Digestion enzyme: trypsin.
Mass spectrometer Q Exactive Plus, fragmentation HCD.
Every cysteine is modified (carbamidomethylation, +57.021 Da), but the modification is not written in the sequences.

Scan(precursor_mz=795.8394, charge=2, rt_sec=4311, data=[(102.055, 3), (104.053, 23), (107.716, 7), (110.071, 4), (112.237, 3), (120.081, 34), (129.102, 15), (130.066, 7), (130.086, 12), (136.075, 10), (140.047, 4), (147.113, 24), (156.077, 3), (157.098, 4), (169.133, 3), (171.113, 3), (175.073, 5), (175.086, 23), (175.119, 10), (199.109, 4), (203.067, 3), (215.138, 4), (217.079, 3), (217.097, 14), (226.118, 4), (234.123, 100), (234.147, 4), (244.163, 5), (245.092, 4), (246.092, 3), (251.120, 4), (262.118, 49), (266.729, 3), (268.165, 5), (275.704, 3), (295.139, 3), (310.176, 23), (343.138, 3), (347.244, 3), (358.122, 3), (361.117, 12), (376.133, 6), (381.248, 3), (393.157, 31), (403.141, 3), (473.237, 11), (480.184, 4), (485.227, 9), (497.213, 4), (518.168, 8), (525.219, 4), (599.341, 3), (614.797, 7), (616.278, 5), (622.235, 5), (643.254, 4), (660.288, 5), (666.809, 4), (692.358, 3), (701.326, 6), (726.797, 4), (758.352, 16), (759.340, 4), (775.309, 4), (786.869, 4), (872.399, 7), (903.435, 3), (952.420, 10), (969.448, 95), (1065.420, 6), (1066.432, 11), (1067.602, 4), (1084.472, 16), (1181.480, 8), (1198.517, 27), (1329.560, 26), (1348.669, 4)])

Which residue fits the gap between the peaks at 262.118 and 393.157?
For a gap of 131.039, the match is methionine (M), with residue mass 131.040.

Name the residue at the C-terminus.
It is lysine (K).

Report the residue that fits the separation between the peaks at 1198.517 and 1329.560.
The residue matching the gap of 131.043 is methionine (M), residue mass 131.040.

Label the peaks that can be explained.
147.113 → y1 +K
310.176 → y2 +Y
473.237 → y3 +Y
701.326 → y5 +PM
758.352 → y6 +G
872.399 → y7 +N
969.448 → y8 +P
485.227 → y8^2
1084.472 → y9 +D
1198.517 → y10 +N
1329.560 → y11 +M
262.118 → b2 +NF
393.157 → b3 +M
622.235 → b5 +ND
129.102 → y1-H2O
130.086 → y1-NH3
952.420 → y8-NH3
1181.480 → y10-NH3
245.092 → b2-NH3
376.133 → b3-NH3
234.123 → a2
246.092 → internal-MN
361.117 → internal-MND
497.213 → internal-PNGPM
104.053 → M immonium
120.081 → F immonium
136.075 → Y immonium

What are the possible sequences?
NFMNDPNGPMYYK
Assignment confidence: 0.99